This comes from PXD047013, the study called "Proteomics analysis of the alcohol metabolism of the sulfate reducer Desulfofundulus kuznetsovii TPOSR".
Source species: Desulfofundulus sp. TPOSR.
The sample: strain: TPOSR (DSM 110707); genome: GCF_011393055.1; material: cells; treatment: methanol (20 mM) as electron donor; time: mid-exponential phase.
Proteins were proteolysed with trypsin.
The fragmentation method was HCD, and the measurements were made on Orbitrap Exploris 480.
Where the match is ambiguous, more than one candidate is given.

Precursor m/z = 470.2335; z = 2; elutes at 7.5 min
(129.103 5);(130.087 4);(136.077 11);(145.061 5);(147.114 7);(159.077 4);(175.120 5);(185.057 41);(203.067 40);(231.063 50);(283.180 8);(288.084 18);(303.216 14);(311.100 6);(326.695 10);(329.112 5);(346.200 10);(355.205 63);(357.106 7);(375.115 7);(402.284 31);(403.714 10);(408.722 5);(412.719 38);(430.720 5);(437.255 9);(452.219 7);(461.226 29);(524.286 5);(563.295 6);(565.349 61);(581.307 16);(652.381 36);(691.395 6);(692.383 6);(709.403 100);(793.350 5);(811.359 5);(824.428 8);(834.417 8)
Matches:
- DDGSYVRK (very strong)
Modifications: none
Molecular formula: C39H62N12O15
Precursor error: +7.1 ppm
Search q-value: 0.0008
Residues whose order the peaks leave open: none
Interpreted peaks:
147.114 y1
303.216 y2
402.284 y3
565.349 y4
283.180 y4²⁺
652.381 y5
326.695 y5²⁺
709.403 y6
355.205 y6²⁺
824.428 y7
412.719 y7²⁺
231.063 b2
288.084 b3
375.115 b4
793.350 b7
129.103 y1-H2O
130.087 y1-NH3
691.395 y6-H2O
692.383 y6-NH3
346.200 y6-H2O²⁺
403.714 y7-H2O²⁺
357.106 b4-H2O
203.067 a2
461.226 parent-H2O²⁺
145.061 internal-GS
136.077 Y immonium